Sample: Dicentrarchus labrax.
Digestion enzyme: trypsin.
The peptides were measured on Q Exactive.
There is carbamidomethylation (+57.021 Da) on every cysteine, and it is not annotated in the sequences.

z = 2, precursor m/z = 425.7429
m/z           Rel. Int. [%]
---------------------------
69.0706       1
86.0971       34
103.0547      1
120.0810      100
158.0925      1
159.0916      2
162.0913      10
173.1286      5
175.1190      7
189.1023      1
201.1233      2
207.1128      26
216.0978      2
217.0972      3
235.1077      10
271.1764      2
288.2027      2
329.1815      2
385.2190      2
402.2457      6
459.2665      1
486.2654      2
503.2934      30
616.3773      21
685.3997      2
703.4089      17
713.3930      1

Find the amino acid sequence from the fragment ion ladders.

The neutral mass is 849.471 Da for the 2+ precursor at m/z 425.7429.

y ions in order from the C-terminus, measured from water plus a proton (19.018):
y1 175.1190: +156.1012 = R
y2 288.2027: +113.0837 = L/I
y3 402.2457: +114.0430 = N
y4 503.2934: +101.0477 = T
y5 616.3773: +113.0839 = L/I
y6 703.4089: +87.0316 = S
MH+ exceeds the last y ion by 147.07, corresponding to F

matched_peptide = FSITNLR; calculated_mass = 849.471 Da. These steps cannot tell L from I.

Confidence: 0.99
Ions assigned: immonium L/I (86.0971), immonium F (120.0810), y1-NH3 (158.0925), internal SI-CO (173.1286), y1 (175.1190), internal SI (201.1233), a2 (207.1128), internal TN (216.0978), b2-H2O (217.0972), b2 (235.1077), y2-NH3 (271.1764), y2 (288.2027), internal ITN (329.1815), y3-NH3 (385.2190), y3 (402.2457), y4-NH3 (486.2654), y4 (503.2934), y5 (616.3773), y6-H2O (685.3997), y6 (703.4089)